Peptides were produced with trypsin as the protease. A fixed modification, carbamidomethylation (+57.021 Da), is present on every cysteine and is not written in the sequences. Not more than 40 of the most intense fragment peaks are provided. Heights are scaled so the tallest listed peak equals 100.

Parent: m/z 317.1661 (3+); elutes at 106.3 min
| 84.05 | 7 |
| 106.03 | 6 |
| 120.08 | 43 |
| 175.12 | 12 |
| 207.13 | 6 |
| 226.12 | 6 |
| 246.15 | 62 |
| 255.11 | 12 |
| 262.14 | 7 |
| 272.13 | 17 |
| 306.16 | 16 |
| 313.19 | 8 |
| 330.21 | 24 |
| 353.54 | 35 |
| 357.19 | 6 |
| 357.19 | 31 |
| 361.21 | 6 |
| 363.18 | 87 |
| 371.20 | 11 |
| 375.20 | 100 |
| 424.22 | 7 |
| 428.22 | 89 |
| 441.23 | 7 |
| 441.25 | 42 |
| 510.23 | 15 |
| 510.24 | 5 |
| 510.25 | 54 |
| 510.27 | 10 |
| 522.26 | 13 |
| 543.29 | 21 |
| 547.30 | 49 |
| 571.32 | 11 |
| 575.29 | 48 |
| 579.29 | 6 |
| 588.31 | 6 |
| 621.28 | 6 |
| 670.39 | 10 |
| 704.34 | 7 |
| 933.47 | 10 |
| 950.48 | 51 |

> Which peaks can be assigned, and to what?
y1: 175.12
y2: 246.15
y3: 375.20
y4: 522.26
y5: 579.29
b2: 272.13
b3: 371.20
b4: 428.22
b5: 575.29
b6: 704.34
y3-H2O: 357.19
b2-NH3: 255.11
a5: 547.30
imm F: 120.08

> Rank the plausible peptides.
DRVGFEAR [99%]

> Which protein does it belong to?
Bifunctional DNA-directed RNA polymerase subunit beta-beta' (rpoBC, O25806, Helicobacter pylori), residues 555 to 562.

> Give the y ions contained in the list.
y1, y2, y3, y4 and y5.

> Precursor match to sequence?
Calculated m/z: 317.1665; error: -1.3 ppm.

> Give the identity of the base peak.
Identity of m/z 375.20: y3 - the last 3 residues (EAR), charge 1+.